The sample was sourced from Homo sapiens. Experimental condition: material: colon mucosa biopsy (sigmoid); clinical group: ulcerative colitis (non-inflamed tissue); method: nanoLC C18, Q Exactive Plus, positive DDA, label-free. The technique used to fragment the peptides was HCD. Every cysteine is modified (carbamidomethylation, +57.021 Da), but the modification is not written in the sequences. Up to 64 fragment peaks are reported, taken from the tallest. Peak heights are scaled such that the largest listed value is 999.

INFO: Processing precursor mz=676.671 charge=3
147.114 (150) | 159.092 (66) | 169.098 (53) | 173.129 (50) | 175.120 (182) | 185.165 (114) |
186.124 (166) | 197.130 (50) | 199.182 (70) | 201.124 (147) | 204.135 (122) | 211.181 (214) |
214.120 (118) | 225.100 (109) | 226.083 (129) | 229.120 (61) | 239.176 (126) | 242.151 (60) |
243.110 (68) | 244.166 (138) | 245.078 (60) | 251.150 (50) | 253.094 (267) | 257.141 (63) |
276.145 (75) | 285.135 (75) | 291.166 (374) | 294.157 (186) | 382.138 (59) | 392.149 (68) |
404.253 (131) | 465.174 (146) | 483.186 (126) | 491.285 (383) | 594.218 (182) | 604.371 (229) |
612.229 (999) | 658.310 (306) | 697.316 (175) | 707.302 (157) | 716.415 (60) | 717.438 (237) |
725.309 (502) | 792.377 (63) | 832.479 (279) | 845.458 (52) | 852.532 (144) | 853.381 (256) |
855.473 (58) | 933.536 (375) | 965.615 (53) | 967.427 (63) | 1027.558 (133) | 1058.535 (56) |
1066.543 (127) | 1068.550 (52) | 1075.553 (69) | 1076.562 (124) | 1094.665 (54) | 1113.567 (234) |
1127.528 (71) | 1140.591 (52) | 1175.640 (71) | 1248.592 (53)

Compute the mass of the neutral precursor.
2026.991 Da, where the mass equals 3 times (m/z − 1.00728).

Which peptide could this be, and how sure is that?
HDETEIQNQTDLLSLSGK, 0.99

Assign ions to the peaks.
y_1 147.11; y_2 204.14; y_3 291.17; y_4 404.25; y_5 491.29; y_6 604.37; y_8 832.48; y_9 933.54; y_11 1175.64; b_2 253.09; b_3 382.14; b_4 483.19; b_5 612.23; b_6 725.31; b_7 853.38; b_8 967.43; y_2-H2O 186.12; b_4-H2O 465.17; b_5-H2O 594.22; b_6-H2O 707.30; a_2 225.10; a_6 697.32; internal LS-CO 173.13; internal LS 201.12; internal DL 229.12; internal IQ 242.15; internal QN 243.11; internal DE 245.08

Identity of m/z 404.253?
The signal at m/z 404.253 is annotated y_4: the last 4 residues (LSGK), charge 1+.

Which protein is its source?
Isoleucine--tRNA ligase, cytoplasmic (IARS1, P41252), residues 1133 to 1150.